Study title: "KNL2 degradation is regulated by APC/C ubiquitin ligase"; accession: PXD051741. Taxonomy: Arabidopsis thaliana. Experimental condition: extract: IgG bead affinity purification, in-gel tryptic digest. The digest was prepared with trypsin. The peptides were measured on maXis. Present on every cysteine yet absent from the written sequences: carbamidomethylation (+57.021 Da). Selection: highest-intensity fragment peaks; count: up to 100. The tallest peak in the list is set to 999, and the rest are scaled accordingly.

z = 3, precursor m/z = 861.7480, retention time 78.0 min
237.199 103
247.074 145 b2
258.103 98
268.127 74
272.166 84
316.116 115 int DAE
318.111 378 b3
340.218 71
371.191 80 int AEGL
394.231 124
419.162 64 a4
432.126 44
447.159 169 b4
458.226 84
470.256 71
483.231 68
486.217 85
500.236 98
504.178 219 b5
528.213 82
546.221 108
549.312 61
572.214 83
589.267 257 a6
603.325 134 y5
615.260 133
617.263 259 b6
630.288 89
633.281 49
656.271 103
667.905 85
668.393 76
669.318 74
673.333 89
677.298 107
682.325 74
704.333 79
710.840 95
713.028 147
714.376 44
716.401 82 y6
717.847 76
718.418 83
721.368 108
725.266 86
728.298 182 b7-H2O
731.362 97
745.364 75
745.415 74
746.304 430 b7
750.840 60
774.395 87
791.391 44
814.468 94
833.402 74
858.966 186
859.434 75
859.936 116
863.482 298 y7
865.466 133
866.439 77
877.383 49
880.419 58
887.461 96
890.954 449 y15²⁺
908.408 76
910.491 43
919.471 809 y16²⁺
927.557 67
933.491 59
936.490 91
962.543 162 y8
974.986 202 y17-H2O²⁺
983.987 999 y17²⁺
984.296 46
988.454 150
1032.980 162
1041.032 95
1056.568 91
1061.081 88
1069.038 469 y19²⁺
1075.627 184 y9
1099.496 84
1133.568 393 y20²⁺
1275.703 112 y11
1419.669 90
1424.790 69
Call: MDAEGLEGPNM[Oxidation]FEALVFLATHFK
Probability: 99%
Mods: oxidation on M11 | Elemental formula: C117H175N27O35S2 | Error: +1.4 ppm | Backbone bonds with an ion: 13 of 22 | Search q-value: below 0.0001 | Order taken from the database: M1-D2, P9-F12, E13-A14, A19-K23